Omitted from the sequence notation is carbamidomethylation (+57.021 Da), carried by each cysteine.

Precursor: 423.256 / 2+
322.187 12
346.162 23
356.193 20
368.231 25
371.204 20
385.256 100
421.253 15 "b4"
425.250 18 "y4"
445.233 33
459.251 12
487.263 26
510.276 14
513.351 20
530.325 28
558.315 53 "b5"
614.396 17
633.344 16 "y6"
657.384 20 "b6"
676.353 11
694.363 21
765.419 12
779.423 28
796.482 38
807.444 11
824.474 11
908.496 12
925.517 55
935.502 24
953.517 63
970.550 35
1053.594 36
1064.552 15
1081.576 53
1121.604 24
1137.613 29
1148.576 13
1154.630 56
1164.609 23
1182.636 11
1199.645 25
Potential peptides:
1. VLAHHVLG (prob. 0.90)
Modified residues: none | Intensity explained: 11% | Bonds covered: 4 of 7

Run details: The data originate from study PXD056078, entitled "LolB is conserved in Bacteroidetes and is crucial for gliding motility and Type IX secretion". Organism: Flavobacterium johnsoniae. The protein sample was treated with trypsin for digestion. The instrument used was timsTOF Pro.